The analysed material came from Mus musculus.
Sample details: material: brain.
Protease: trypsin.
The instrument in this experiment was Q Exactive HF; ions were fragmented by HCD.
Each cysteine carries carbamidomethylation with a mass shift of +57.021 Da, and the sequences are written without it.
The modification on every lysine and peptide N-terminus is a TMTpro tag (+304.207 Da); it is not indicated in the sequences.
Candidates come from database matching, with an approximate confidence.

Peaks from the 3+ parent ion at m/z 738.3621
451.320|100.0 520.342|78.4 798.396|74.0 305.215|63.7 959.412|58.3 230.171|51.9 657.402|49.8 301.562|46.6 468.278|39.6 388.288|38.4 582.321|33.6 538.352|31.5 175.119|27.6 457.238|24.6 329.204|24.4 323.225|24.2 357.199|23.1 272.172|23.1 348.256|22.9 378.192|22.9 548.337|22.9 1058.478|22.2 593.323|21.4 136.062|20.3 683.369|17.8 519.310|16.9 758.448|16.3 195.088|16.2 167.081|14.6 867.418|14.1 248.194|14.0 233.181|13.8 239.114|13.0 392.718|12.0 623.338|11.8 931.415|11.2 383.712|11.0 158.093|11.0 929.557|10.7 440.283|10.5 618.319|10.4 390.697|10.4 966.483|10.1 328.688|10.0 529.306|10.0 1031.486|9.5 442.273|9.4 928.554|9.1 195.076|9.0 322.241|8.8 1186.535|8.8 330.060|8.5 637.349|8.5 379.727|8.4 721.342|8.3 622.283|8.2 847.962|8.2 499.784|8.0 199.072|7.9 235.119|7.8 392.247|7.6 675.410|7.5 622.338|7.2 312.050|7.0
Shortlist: {"YNTDCVQGLTHS(+79.97)K as its M+2 isotope": "favoured, 70%", "YNTDCVQ(+0.98)GLT(+79.97)HSK as its M+1 isotope": "outside chance, 20%"}
Protein: Sodium/potassium-transporting ATPase subunit alpha-3 (Atp1a3, Q6PIC6) | Protein's organism: Mus musculus
Annotated peaks, taking the likeliest candidate:
451.320|100.0[y1] 520.342|78.4[y2-H3PO4] 798.396|74.0[b4] 305.215|63.7[cleaved tag] 959.412|58.3[none] 230.171|51.9[none] 657.402|49.8[y3-H3PO4] 301.562|46.6[none] 468.278|39.6[b1] 388.288|38.4[none] 582.321|33.6[b2] 538.352|31.5[none] 175.119|27.6[none] 457.238|24.6[none] 329.204|24.4[y3-H3PO4++] 323.225|24.2[none] 357.199|23.1[none] 272.172|23.1[none] 348.256|22.9[none] 378.192|22.9[y3++] 548.337|22.9[none] 1058.478|22.2[none] 593.323|21.4[none] 136.062|20.3[none] 683.369|17.8[b3] 519.310|16.9[none] 758.448|16.3[y4-H3PO4] 195.088|16.2[none] 167.081|14.6[none] 867.418|14.1[none] 248.194|14.0[none] 233.181|13.8[none] 239.114|13.0[none] 392.718|12.0[none] 623.338|11.8[none] 931.415|11.2[none] 383.712|11.0[none] 158.093|11.0[none] 929.557|10.7[y6-H3PO4 13C] 440.283|10.5[a1] 618.319|10.4[y2] 390.697|10.4[none] 966.483|10.1[none] 328.688|10.0[none] 529.306|10.0[none] 1031.486|9.5[none] 442.273|9.4[none] 928.554|9.1[y6-H3PO4] 195.076|9.0[none] 322.241|8.8[none] 1186.535|8.8[none] 330.060|8.5[none] 637.349|8.5[none] 379.727|8.4[y4-H3PO4++] 721.342|8.3[none] 622.283|8.2[none] 847.962|8.2[none] 499.784|8.0[none] 199.072|7.9[none] 235.119|7.8[none] 392.247|7.6[none] 675.410|7.5[none] 622.338|7.2[none] 312.050|7.0[none]